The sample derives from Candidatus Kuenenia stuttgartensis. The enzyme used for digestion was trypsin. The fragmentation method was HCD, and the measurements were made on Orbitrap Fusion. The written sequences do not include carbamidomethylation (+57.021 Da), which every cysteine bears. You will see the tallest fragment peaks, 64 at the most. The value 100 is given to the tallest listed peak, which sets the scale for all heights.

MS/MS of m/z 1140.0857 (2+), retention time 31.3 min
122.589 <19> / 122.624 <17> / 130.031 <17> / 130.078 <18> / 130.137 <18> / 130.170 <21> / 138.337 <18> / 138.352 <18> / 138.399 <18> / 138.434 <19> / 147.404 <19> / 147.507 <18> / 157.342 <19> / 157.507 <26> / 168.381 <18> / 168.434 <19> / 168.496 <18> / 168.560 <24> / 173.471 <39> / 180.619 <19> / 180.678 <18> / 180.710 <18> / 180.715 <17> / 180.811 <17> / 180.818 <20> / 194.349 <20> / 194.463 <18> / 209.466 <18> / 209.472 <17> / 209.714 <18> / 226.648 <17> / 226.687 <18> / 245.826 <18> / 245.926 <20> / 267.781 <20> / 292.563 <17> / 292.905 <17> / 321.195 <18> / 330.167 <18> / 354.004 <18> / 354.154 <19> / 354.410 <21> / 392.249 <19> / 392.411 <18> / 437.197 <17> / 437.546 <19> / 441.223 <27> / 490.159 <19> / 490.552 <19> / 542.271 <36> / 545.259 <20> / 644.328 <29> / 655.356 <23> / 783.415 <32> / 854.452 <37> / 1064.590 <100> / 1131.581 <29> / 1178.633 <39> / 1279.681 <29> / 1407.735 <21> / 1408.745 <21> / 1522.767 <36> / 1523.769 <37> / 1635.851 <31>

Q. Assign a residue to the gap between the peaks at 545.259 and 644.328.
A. Gap 99.069: valine (V), residue mass 99.068.

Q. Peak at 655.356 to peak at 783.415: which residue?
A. The match is glutamine (Q): gap 128.059, residue mass 128.059.

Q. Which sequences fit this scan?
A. SELSQVLDQTNPLAQLTHER (99%)

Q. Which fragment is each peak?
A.
y3 441.223
y4 542.271
y5 655.356
y6 783.415
y7 854.452
y9 1064.590
y10 1178.633
y11 1279.681
y12 1407.735
y13 1522.767
y14 1635.851
b3 330.167
b5 545.259
b6 644.328
precursor-NH3(2+) 1131.581
y12 13C 1408.745
y13 13C 1523.769

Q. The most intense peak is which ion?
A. That's y9 at m/z 1064.590, in other words the last 9 residues (PLAQLTHER), charge 1+.

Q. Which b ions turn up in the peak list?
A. b3, b5 and b6.

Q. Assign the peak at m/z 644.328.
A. The peak at m/z 644.328 comes from b6, that is, the first 6 residues (SELSQV), charge 1+.